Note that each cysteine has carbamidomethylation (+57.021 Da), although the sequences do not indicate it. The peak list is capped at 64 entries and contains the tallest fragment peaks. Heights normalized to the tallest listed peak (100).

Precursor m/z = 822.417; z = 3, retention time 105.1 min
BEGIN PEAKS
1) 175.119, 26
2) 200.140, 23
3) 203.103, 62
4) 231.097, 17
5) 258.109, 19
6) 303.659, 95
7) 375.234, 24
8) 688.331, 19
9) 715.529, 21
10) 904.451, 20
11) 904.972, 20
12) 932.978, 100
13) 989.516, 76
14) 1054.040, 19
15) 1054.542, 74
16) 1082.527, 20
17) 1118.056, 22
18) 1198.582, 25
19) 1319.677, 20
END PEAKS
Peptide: TEQELGGQFRPFEETLLDTVR - highly likely
PTMs: none
Chemical formula: C108H169N29O37
Theoretical neutral mass: 2464.2234 Da
Matched intensity: 55%
Backbone bonds with an ion: 7 of 20
Protein: SDR family oxidoreductase (IGS65_005950, A0AAX1K1G2)
Protein positions: 319-339
Interpreted peaks:
BEGIN PEAKS
1) 175.119, 26 [y1]
2) 200.140, 23 [?]
3) 203.103, 62 [a2]
4) 231.097, 17 [b2]
5) 258.109, 19 [internal EQ]
6) 303.659, 95 [?]
7) 375.234, 24 [y3]
8) 688.331, 19 [?]
9) 715.529, 21 [?]
10) 904.451, 20 [?]
11) 904.972, 20 [?]
12) 932.978, 100 [y16++]
13) 989.516, 76 [y17++]
14) 1054.040, 19 [y18++]
15) 1054.542, 74 [?]
16) 1082.527, 20 [?]
17) 1118.056, 22 [y19++]
18) 1198.582, 25 [?]
19) 1319.677, 20 [y11]
END PEAKS

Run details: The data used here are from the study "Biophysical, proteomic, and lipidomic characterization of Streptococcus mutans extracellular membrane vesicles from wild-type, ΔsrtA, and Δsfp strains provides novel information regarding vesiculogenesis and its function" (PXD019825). The analysed material came from Streptococcus mutans serotype C. Sample conditions: material: cytoplasmic membrane; medium: Terleckyj defined medium; genotype: wild type. Digestion enzyme: trypsin. Recorded on Q Exactive HF.